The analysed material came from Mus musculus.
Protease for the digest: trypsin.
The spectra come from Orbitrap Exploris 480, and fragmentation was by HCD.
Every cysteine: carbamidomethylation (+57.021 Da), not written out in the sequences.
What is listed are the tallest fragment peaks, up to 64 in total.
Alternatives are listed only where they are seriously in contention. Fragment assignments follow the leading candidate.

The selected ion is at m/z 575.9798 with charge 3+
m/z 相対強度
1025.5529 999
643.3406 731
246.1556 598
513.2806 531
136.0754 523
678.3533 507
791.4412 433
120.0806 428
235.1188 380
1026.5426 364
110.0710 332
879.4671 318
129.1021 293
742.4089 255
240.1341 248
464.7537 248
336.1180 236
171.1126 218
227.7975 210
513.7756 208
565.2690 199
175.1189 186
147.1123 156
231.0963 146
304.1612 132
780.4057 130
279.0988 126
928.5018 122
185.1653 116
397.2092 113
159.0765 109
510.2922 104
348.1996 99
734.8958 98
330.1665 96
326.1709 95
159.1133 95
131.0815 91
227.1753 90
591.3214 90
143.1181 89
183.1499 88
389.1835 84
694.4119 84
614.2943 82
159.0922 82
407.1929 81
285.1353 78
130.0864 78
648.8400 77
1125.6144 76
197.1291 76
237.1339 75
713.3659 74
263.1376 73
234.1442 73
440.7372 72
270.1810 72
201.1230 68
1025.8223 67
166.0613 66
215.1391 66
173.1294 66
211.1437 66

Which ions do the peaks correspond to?
y1 +R: 175.1189
y2 +E: 304.1612
y5 +PLE: 643.3406
y6 +V: 742.4089
y7 +H: 879.4671
y8 +F: 1026.5426
y8^2: 513.7756
y9 +V: 1125.6144
y11^2 +TQ[+0.9840]: 678.3533
y12^2 +I: 734.8958
b2 +AS: 159.0765
b3-H2O: 240.1341
a2: 131.0815
int TQ[+0.9840]V: 330.1665
imm. H: 110.0710
imm. F: 120.0806

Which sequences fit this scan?
ASVITQ[+0.9840]VFHVPLEER
Conf.: 95%